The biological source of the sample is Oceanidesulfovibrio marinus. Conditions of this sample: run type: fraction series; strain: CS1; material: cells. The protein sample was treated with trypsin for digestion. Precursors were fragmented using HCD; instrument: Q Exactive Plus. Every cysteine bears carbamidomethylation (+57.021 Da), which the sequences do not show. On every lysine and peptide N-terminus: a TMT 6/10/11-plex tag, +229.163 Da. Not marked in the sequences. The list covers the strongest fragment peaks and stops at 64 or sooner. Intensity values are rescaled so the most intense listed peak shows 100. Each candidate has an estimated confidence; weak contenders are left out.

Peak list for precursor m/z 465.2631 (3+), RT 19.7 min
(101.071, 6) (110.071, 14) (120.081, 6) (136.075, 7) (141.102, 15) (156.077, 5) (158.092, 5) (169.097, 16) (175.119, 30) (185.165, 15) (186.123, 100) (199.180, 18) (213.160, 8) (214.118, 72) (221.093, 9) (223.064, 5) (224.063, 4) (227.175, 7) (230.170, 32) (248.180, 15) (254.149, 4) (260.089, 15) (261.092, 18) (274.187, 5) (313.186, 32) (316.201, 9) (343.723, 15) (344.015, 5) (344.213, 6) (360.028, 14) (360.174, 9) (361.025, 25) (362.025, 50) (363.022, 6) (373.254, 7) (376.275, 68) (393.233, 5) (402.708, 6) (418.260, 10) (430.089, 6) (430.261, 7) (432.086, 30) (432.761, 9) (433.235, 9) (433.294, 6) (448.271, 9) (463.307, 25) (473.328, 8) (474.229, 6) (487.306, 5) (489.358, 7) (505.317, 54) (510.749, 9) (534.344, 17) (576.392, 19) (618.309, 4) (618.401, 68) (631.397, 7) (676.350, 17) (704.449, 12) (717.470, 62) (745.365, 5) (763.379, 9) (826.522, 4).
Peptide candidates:
1. YAPDSPASK (0.99)
PTMs: only the fixed ones
Theoretical neutral mass: 1392.7655 Da
Error: +1.4 ppm
Matched intensity: 18%
Observed mass: 1392.767 Da
Order taken from the database: A2-D4
Assigned peaks:
136.075: imm. Y
230.170: whole tag
316.201: y4++
376.275: y1
393.233: b1
463.307: y2
534.344: y3
631.397: y4
676.350: b4
745.365: b5-H2O
763.379: b5